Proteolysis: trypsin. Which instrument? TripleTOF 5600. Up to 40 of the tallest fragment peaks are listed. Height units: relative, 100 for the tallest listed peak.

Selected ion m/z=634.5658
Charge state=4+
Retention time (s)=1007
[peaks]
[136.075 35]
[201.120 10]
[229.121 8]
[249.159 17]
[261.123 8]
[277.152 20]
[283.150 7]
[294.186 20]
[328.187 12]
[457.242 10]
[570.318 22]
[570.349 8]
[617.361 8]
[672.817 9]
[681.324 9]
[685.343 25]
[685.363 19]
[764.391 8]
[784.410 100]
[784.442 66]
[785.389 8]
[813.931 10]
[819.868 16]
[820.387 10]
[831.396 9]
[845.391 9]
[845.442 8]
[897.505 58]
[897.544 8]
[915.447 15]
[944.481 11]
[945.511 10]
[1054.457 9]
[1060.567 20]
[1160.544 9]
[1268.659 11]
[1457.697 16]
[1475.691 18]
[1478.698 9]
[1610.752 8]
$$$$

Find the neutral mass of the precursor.
2534.234 Da = 4 × (m/z − 1.00728).

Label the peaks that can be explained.
294.186: y2 +FK, 457.242: y3 +Y, 570.318: y4 +L, 685.363: y5 +D, 784.410: y6 +V, 897.505: y7 +I, 1060.567: y8 +Y, 229.121: b2 +LD, 944.481: b9, 1160.544: b11 +TD, 681.324: b13^2+ +NS, 1475.691: b14 +N, 819.868: b15^2+ +Y, 277.152: y2-NH3, 672.817: b13-NH3^2+, 201.120: a2, 261.123: internal PY, 328.187: internal IVD, 136.075: imm(Y)

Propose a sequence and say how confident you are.
LDGNGKPYVTDNSNYIVDLYFK (prob. 99%)